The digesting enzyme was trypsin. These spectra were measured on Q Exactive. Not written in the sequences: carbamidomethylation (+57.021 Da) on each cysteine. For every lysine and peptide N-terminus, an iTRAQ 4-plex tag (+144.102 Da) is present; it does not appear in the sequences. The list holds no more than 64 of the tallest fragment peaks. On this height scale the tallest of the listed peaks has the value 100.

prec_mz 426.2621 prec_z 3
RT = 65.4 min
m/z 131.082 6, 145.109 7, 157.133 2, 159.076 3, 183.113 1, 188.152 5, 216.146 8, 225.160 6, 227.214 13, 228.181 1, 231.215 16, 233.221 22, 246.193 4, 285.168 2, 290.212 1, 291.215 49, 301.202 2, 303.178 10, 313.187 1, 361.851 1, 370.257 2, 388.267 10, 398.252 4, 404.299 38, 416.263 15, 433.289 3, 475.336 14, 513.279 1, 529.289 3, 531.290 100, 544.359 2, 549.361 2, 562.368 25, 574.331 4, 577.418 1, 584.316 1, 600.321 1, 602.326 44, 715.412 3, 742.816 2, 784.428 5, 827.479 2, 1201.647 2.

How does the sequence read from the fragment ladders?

Precursor record: m/z 426.2621 | charge 3+ | neutral mass 1275.764 Da.

y ladder (C-terminus first), start = water + proton (19.018):
y1 291.215: +272.197 = K(+144.10)
y2 404.299: +113.084 = L/I
y3 475.336: +71.037 = A
y4 562.368: +87.032 = S
Delta mass, final y ion to intact peptide (MH+): 714.40 = a gap (residues unknown)

Reading the b ions from the N-terminus, with a proton (1.007) as the start:
b1 216.146: +215.139 = A with the terminal +144.10
b2 303.178: +87.032 = S
b3 416.263: +113.085 = L/I
b4 531.290: +115.027 = D
b5 602.326: +71.036 = A
b6 715.412: +113.086 = L/I

Record: peptide ASLDALSALK, matched; mass 1275.764 Da, calculated. Caveat: nothing in these steps tells L from I.

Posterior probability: 0.99
Assignments: 291.22 (y1), 404.30 (y2), 475.34 (y3), 562.37 (y4), 216.15 (b1), 303.18 (b2), 416.26 (b3), 531.29 (b4), 602.33 (b5), 715.41 (b6), 544.36 (y4-H2O), 285.17 (b2-H2O), 398.25 (b3-H2O), 513.28 (b4-H2O), 584.32 (b5-H2O), 784.43 (b7-H2O), 188.15 (a1), 388.27 (a3), 574.33 (a5), 131.08 (internal SA-CO), 159.08 (internal SA), 145.11 (whole tag)